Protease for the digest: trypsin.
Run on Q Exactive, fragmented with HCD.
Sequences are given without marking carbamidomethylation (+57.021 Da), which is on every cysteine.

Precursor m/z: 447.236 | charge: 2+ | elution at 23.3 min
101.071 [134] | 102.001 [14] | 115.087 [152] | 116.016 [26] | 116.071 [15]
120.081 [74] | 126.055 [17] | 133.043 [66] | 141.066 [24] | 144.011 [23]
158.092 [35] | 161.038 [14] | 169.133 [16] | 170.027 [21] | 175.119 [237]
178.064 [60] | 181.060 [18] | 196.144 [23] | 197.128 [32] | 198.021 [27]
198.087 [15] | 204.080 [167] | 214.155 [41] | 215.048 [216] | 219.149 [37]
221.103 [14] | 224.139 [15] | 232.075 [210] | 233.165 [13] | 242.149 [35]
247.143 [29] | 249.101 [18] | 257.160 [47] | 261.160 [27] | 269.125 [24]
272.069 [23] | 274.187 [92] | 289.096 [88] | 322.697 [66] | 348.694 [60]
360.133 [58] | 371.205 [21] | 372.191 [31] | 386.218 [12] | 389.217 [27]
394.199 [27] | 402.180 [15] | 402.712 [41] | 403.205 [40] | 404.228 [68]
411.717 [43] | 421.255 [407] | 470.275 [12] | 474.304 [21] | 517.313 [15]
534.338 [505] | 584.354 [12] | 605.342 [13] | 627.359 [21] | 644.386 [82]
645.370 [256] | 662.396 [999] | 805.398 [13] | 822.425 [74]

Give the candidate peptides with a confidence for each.
1. ACQIFVR - confident, 99%

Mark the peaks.
175.119 -> y1; 274.187 -> y2; 421.255 -> y3; 534.338 -> y4; 662.396 -> y5; 822.425 -> y6; 411.717 -> y6(2+); 232.075 -> b2; 360.133 -> b3; 158.092 -> y1-17; 257.160 -> y2-17; 404.228 -> y3-17; 517.313 -> y4-17; 645.370 -> y5-17; 805.398 -> y6-17; 403.205 -> y6-17(2+); 204.080 -> a2; 214.155 -> int(QI-28); 219.149 -> int(FV-28); 233.165 -> int(IF-28); 242.149 -> int(QI); 247.143 -> int(FV); 261.160 -> int(IF); 289.096 -> int(CQ); 389.217 -> int(QIF); 402.180 -> int(CQI); 101.071 -> Q immonium; 120.081 -> F immonium; 133.043 -> C(cam) immonium

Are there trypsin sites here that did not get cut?
The peptide contains none.